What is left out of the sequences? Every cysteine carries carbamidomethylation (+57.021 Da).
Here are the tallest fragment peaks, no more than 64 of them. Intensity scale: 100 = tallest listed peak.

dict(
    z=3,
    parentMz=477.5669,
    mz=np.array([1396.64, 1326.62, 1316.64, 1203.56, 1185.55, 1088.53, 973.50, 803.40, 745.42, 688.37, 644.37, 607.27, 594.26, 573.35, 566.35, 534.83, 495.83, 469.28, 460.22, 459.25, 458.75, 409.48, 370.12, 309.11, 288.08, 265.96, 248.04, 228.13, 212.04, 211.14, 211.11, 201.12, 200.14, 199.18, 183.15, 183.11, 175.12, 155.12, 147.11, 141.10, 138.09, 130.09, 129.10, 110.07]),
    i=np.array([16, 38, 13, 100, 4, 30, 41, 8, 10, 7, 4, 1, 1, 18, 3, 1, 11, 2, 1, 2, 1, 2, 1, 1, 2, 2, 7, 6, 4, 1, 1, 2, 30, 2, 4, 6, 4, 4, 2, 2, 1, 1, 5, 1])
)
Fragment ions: 175.12 y1, 573.35 y4, 688.37 y5, 803.40 y6, 458.75 y7++, 973.50 y8, 1088.53 y9, 1203.56 y10, 1316.64 y11, 228.13 b2, 1185.55 y10-H2O, 211.11 b2-NH3, 200.14 a2, 288.08 internal DDG
Rank 1: NLDDGIDDERLR
Confidence in the match: 0.99
Modifications: none
Neutral mass: 1429.679 Da

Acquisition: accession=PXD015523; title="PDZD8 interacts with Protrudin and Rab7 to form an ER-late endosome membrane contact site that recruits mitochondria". The sample comes from Homo sapiens. Recorded for this sample: strain: HCT116; material: cells; treatment: DSP crosslinking; extract: immunoprecipitation, on-bead tryptic digest. Enzyme used for proteolysis: trypsin. Instrument: Q Exactive Plus. Multiply charged fragments may be listed at their singly charged m/z, since the data were charge-deconvoluted.